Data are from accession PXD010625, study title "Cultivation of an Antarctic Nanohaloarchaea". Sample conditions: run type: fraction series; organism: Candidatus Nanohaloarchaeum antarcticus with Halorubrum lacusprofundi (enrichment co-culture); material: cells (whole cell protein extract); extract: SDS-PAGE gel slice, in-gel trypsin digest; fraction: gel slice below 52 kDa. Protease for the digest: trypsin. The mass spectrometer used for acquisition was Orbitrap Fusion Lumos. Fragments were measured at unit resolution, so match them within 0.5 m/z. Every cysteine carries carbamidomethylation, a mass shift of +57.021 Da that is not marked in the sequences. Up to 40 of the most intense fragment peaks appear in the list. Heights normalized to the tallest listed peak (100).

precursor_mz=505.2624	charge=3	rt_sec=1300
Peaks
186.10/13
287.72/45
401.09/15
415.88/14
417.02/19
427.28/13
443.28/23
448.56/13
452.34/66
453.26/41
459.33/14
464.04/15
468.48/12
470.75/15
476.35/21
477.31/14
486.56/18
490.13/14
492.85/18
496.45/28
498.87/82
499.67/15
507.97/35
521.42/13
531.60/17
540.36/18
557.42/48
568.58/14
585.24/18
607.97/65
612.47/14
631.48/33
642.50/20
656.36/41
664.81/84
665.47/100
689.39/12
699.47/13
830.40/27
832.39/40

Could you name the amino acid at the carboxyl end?
R = arginine.

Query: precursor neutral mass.
1512.765 Da, from (m/z − 1.00728) × 3.

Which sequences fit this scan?
- GKNTVEVPDGRADR | 99%

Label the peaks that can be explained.
664.81 → y_12++
607.97 → y_11++
557.42 → y_10++
287.72 → y_5++
507.97 → y_9++
443.28 → y_8++
486.56 → y_13+++
401.09 → b_4
470.75 → b_9++
186.10 → b_2
689.39 → y_6

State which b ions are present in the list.
b2, b4 and b9.

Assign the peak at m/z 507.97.
That peak, m/z 507.97, is y_9++: the last 9 residues (EVPDGRADR), charge 2+.